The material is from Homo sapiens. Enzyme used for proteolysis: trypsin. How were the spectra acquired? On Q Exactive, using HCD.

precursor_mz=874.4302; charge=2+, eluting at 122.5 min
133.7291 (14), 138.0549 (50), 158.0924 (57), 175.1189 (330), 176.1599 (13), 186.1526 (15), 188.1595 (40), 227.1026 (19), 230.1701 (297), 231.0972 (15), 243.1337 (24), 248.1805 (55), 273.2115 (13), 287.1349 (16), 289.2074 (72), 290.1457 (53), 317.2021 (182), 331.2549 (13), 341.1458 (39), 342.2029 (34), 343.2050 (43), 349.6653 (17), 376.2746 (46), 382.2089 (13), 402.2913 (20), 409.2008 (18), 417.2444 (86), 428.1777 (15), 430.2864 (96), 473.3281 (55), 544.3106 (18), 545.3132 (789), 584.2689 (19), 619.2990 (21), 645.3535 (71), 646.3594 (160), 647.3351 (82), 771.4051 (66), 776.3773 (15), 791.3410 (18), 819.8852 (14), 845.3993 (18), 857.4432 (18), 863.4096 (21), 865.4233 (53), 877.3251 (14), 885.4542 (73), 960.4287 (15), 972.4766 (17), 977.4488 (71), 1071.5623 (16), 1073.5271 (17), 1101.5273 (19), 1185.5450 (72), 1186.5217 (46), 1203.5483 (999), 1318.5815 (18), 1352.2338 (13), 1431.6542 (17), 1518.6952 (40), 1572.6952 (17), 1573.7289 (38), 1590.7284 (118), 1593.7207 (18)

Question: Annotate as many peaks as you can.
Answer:
  175.1189 y1 +R
  417.2444 y3 +LE
  647.3351 y5 +TE
  776.3773 y6 +E
  863.4096 y7 +S
  977.4488 y8 +N
  1203.5483 y10 +PE
  1318.5815 y11 +D
  1431.6542 y12 +L
  317.2021 b1 +(tmt)-S
  430.2864 b2 +L
  545.3132 b3 +D
  771.4051 b5 +PE
  885.4542 b6 +N
  972.4766 b7 +S
  1101.5273 b8 +E
  1573.7289 b12
  158.0924 y1-NH3
  287.1349 y2-NH3
  845.3993 y7-H2O
  960.4287 y8-NH3
  1186.5217 y10-NH3
  1185.5450 b9-NH3
  289.2074 a1
  402.2913 a2
  1073.5271 a8
  865.4233 p-H2O++
  227.1026 internal PE
  231.0972 internal ET
  243.1337 internal EL
  341.1458 internal PEN
  428.1777 internal PENS
  230.1701 cleaved tag

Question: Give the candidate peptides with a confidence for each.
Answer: (tmt)-SLDPENSETELER
Posterior probability: 0.99
Not ruled out: none found